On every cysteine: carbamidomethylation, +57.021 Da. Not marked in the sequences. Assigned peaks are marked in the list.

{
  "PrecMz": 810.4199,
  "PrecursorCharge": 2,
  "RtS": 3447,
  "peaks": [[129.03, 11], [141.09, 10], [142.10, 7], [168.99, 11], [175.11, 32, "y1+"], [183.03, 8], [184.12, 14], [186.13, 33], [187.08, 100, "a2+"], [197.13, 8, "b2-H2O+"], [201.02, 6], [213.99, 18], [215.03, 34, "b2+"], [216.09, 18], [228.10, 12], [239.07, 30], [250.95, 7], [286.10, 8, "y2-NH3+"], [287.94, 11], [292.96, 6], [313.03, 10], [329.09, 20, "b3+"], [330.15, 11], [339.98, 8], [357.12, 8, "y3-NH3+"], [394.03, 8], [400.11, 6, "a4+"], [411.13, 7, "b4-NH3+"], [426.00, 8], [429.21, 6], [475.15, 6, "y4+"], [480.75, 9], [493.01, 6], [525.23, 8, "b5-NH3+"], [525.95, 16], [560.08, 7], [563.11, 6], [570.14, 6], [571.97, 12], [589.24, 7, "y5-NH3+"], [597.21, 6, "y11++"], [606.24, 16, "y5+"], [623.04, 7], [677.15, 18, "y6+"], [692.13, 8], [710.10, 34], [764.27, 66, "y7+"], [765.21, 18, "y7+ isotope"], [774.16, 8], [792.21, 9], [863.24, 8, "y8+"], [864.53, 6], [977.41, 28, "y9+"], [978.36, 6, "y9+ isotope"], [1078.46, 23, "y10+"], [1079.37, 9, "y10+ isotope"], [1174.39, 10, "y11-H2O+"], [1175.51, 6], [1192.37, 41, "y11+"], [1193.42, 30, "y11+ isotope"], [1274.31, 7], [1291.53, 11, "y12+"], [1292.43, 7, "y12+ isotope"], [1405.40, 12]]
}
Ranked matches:
  TINVNTNVSAMTAQR, probability 0.99
Mods: none; Calculated monoisotopic mass: 1618.8097 Da; Precursor mass error: +9.6 ppm; Bond coverage: 11 of 14; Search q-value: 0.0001; Source protein: Flagellin A (flaA, P0C6C3); Residues: 2-16; Order not fixed by the main ion series: T1-I2, T12-Q14

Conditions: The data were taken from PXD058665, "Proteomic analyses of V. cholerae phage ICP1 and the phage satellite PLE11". Species in the dataset: Vibrio cholerae O1 biovar El Tor str. N16961 and Vibrio phage ICP1_2006_E. Sample details: strain: ICP1_2006_Dha_E deltaCRISPR deltacas2-3; material: purified ICP1 virions; genotype: PLE-negative host; treatment: infection with ICP1_2006_Dha_E deltaCRISPR deltacas2-3 at MOI 2.5. Enzyme: trypsin. MS instrument: Orbitrap Fusion Lumos | fragmentation: HCD. Fragments were measured at unit resolution, so match them within 0.5 m/z.